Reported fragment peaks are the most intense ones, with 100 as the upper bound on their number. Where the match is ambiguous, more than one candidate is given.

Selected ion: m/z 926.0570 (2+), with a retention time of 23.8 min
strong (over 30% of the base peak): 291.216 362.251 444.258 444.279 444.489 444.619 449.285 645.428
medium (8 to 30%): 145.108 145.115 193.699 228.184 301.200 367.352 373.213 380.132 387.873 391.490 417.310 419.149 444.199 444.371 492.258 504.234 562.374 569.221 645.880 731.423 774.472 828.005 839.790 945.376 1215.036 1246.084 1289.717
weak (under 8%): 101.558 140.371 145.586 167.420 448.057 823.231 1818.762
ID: [+144.1021]-K[+144.1021]LDEK[+144.1021]ENLSAK[+144.1021] (confidence 99%)
Mods: an iTRAQ 4-plex tag on the N-terminus, an iTRAQ 4-plex tag on K1, an iTRAQ 4-plex tag on K5 and an iTRAQ 4-plex tag on K11
Elemental formula: C70[13C]12H143N19[15N]4O24
Cleavages seen: 7 of 10
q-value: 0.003
Taxon: Homo sapiens
Order taken from the database: L2-D3, K5-N7
Peak identities:
  291.216 y1
  362.251 y2
  449.285 y3
  562.374 y4
  417.310 b1
  645.428 b3
  774.472 b4
  1289.717 b7
  145.108 cleaved tag

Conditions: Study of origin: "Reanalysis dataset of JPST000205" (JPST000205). The sample was prepared from Homo sapiens. Sample conditions: strain: HCT116; material: cells; health: colorectal cancer; itraq mix: metastatic clone (116, 117) vs non-metastatic parent clone (114, 115). Enzyme used for proteolysis: trypsin. Source instrument: LTQ Orbitrap Velos.